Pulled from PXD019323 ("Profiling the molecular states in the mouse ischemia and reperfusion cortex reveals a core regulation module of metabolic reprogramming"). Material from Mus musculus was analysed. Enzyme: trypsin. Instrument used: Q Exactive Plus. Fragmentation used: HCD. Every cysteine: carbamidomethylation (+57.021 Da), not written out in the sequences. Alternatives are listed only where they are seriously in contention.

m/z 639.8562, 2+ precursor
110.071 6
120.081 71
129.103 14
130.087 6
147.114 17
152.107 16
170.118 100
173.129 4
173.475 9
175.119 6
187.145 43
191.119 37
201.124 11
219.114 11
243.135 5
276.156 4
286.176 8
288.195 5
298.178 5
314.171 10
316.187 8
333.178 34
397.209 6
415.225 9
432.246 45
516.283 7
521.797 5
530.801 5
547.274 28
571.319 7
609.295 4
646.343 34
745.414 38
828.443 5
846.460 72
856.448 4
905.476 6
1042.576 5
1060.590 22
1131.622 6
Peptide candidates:
  FAK[+86.0368]TVVDVGEK (prob. 0.90)
PTMs: hydroxyisobutyrylation on K3
Formula: C58H95N13O19
Calculated monoisotopic mass: 1277.6867 Da
Mass error: +8.7 ppm
Bonds covered: 10 of 10
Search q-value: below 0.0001
Protein: Tetratricopeptide repeat protein 7B (Ttc7b, E9Q6P5)
Location: 454-464
Organism: Mus musculus
Measured neutral mass: 1277.698 Da
Explained peaks:
110.071 6 ?
120.081 71 immonium F
129.103 14 y(1)-H2O+
130.087 6 y(1)-NH3+
147.114 17 y(1)+
152.107 16 ?
170.118 100 ?
173.129 4 int TV-CO
173.475 9 ?
175.119 6 ?
187.145 43 ?
191.119 37 a(2)+
201.124 11 int TV
219.114 11 b(2)+
243.135 5 ?
276.156 4 y(2)+
286.176 8 int AK[+86.0368]
288.195 5 int K[+86.0368]T-CO
298.178 5 int K[+86.0368]T-H2O
314.171 10 int VVD
316.187 8 int K[+86.0368]T
333.178 34 y(3)+
397.209 6 ?
415.225 9 y(4)-NH3+
432.246 45 y(4)+
516.283 7 b(4)-H2O+
521.797 5 y(9)-H2O++
530.801 5 y(9)++
547.274 28 y(5)+
571.319 7 ?
609.295 4 ?
646.343 34 y(6)+
745.414 38 y(7)+
828.443 5 y(8)-H2O+
846.460 72 y(8)+
856.448 4 ?
905.476 6 ?
1042.576 5 y(9)-H2O+
1060.590 22 y(9)+
1131.622 6 y(10)+